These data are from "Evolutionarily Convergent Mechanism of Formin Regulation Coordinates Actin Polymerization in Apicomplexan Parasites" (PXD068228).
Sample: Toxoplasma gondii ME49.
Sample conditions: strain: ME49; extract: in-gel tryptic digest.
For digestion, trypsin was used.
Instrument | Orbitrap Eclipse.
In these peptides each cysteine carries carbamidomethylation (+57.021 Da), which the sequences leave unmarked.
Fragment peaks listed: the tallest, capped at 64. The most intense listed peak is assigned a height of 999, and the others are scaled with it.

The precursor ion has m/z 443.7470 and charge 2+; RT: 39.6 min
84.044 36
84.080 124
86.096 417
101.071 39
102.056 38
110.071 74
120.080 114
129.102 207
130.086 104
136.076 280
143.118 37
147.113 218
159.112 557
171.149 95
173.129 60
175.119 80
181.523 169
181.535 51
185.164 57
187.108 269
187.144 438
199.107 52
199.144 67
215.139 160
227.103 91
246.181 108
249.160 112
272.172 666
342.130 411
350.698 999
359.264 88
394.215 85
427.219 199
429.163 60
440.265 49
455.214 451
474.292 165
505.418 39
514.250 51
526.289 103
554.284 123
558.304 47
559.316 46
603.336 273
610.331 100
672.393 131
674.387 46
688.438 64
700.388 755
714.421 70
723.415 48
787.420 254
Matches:
1. VSPEDIVK	0.99
Mods: none
Mass error: -1.5 ppm
Explained intensity: 63%
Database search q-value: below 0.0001
From protein: Eukaryotic translation initiation factor 2 subunit 1 (TGME49_313230, A0A125YGI3)
Residues: 109-116
Organism: Toxoplasma gondii
Measured neutral mass: 885.479 Da
Fragment ions: 350.698: y6²⁺ | 700.388: y6 | 159.112: a2 | 455.214: int. PEDI | 86.096: immonium L/I | 342.130: int. PED | 603.336: y5 | 187.108: b2 | 787.420: y7 | 147.113: y1 | 129.102: y1-H2O | 474.292: y4 | 84.080: immonium K-NH3 | 554.284: int. PEDIV | 246.181: y2 | 130.086: y1-NH3 | 227.103: int. PE | 359.264: y3 | 394.215: y7²⁺ | 429.163: int. SPED | 199.107: int. PE-CO | 102.056: immonium E | 84.044: immonium E-H2O